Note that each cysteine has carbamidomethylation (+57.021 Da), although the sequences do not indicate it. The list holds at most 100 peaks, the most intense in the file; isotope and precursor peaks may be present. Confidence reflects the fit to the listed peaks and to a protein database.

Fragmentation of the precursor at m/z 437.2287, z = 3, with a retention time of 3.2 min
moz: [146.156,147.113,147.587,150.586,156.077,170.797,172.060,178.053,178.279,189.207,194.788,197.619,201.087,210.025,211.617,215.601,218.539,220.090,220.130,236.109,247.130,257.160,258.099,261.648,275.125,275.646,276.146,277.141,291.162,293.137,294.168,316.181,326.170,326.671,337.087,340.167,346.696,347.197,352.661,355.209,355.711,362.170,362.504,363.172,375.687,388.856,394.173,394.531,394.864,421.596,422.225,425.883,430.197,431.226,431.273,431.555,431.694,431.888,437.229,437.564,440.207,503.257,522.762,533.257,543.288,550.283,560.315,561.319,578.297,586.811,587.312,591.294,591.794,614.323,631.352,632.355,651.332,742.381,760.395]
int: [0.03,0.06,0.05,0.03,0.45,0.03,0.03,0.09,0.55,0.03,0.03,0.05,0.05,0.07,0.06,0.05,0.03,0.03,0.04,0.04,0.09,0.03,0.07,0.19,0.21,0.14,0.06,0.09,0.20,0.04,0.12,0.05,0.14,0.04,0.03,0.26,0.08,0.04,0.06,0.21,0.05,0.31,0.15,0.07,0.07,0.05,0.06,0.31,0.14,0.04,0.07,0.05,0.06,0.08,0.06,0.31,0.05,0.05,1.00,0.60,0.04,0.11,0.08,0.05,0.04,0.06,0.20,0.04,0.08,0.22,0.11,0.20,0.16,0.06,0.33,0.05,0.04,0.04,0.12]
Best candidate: HRQQEAERQK
How sure: secure
Mods: none
Matched intensity: 49%
Bond coverage: 8 of 9
Observed mass: 1308.664 Da
Order taken from the database: R8-Q9
Fragment assignments:
147.113  y1
147.587  b2++
211.617  b3++
257.160  y2-H2O
275.646  b4++
276.146  b4++ 13C
277.141  b2-NH3
294.168  b2
316.181  y5++
340.167  b5++
375.687  b6++
422.225  b3
431.226  precursor-H2O+++
431.273  y3
431.555  precursor-NH3+++
431.694  b7-NH3++
431.888  precursor-NH3+++ 13C
437.229  precursor+++
437.564  precursor+++ 13C
440.207  b7++
533.257  b4-NH3
543.288  y4-NH3
550.283  b4
560.315  y4
561.319  y4 13C
578.297  y9-NH3++
586.811  y9++
587.312  y9++ 13C
614.323  y5-NH3
631.352  y5
632.355  y5 13C
742.381  y6-H2O
760.395  y6

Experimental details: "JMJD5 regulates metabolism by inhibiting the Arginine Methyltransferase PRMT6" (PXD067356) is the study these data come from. Species listed for the study: Homo sapiens and Mus musculus. Sample details: genotype: JMJD5 wild type. Enzymatic digestion was performed using trypsin. The instrument was Orbitrap Fusion Lumos, and the fragmentation method was HCD.